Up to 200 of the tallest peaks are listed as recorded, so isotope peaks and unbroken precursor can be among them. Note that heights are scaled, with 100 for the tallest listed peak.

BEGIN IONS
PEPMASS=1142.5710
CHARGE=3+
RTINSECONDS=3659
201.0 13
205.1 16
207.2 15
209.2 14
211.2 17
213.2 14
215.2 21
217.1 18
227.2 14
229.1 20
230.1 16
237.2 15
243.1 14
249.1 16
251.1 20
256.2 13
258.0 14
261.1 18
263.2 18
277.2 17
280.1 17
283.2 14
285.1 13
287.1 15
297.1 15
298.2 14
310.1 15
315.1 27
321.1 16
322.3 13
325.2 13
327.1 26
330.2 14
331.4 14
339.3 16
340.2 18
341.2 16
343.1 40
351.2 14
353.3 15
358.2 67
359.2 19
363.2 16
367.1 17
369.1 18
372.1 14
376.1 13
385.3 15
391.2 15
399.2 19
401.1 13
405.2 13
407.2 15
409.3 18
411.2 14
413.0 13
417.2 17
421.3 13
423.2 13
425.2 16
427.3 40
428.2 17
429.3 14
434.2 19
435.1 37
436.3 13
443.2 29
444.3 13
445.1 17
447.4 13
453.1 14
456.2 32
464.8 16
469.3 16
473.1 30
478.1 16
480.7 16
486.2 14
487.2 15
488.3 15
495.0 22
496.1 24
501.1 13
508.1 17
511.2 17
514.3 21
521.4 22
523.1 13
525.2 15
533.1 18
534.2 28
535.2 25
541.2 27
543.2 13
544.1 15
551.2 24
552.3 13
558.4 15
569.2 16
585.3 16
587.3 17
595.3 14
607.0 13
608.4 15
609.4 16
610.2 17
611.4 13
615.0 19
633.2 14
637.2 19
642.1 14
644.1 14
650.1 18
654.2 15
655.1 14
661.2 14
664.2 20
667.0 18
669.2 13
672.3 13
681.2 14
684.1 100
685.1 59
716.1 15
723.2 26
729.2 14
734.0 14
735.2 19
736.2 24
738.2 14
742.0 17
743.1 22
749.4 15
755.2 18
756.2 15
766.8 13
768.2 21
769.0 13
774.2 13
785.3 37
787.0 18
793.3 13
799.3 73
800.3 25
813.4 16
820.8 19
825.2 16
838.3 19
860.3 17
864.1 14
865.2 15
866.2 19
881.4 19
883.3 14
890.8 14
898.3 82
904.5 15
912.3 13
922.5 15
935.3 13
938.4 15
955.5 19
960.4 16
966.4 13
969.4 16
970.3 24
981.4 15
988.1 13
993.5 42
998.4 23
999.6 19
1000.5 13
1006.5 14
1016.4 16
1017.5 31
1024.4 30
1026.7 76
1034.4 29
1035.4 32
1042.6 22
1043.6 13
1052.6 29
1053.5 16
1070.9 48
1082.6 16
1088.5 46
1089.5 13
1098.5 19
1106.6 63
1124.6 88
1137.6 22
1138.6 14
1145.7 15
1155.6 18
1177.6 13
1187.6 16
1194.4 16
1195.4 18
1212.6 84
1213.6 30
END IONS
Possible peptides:
- NDLLSELLGSLGEVPTVESFLGEGAVDPNDPNK: 99%
PTMs: none
Calculated mass: 3424.6886 Da
Mass error: +0.8 ppm
Explained intensity: 19%
Bonds covered: 16 of 32
Peaks accounted for: y2 261.1, y3 358.2, y4 473.1, y5 587.3, y6 684.1, y7 799.3, y8 898.3, y9 969.4, y19^2 993.5, b3 343.1, b4 456.2, b5 543.2, b6 672.3, b7 785.3, b9 955.5, b10 1042.6, b11 or y11 1155.6, y12 or b12 1212.6, y3 13C 359.2, y7 13C 800.3, b10 13C 1043.6

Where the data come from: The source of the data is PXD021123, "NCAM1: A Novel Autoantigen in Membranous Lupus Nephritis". Sample organism: Homo sapiens. Digestion protease: trypsin. Spectrometer: Orbitrap Fusion Lumos. Fragments were measured at unit resolution, so match them within 0.5 m/z.